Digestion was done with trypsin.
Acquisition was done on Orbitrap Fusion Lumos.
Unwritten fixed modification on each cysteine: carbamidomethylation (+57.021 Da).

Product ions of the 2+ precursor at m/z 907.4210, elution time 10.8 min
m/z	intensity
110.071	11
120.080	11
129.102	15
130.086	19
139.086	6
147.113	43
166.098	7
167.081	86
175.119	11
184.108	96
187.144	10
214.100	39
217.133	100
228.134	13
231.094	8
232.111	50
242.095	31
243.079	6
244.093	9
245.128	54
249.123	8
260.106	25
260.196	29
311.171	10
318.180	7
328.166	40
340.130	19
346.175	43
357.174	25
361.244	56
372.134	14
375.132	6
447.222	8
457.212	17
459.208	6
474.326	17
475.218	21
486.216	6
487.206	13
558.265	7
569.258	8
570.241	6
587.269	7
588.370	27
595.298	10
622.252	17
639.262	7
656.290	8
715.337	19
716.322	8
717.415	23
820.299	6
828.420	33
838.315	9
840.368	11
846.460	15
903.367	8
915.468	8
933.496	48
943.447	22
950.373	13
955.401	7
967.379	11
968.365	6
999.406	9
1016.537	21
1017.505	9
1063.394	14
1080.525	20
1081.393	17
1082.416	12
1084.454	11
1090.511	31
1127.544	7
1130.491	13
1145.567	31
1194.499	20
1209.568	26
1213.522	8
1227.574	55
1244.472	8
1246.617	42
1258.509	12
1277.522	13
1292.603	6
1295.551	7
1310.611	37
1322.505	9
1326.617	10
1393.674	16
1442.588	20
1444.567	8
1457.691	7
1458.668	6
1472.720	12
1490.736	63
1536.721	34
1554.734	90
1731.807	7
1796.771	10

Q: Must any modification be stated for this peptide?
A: Yes, the following: oxidation on M7.

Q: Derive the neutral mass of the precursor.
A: Mass (neutral) 1812.827 Da, computed as (m/z − 1.00728) × 2.

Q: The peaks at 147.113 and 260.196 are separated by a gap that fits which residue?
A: The separation is 113.083, consistent with leucine or isoleucine (L/I) at residue mass 113.084.

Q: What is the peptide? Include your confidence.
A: QMPFTEM[Oxidation]SEENITIK, probability 99%

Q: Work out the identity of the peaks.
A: {"y1": 147.113, "y2": 260.196, "y3": 361.244, "y4": 474.326, "y5": 588.370, "y6": 717.415, "y7": 846.460, "y8": 933.496, "y9": 1080.525, "y10": 1209.568, "y11": 1310.611, "y12": 1457.691, "y13": 1554.734, "b2": 260.106, "y1-18": 129.102, "y1-17": 130.086, "y8-18": 915.468, "y10-64": 1145.567, "y11-64": 1246.617, "y11-18": 1292.603, "y12-64": 1393.674, "y13-64": 1490.736, "y13-18": 1536.721, "b2-18": 242.095, "b2-17": 243.079, "b3-17": 340.130, "b4-18": 486.216, "b4-17": 487.206, "b5-18": 587.269, "b8-18": 950.373, "b11-18": 1322.505, "a2": 232.111, "internal-PFT-18": 328.166, "internal-PFT": 346.175, "internal-ENI": 357.174, "internal-PFTE": 475.218, "internal-PFTEM[Oxidation]": 622.252, "immonium F": 120.080}

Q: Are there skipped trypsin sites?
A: Missed sites: 0.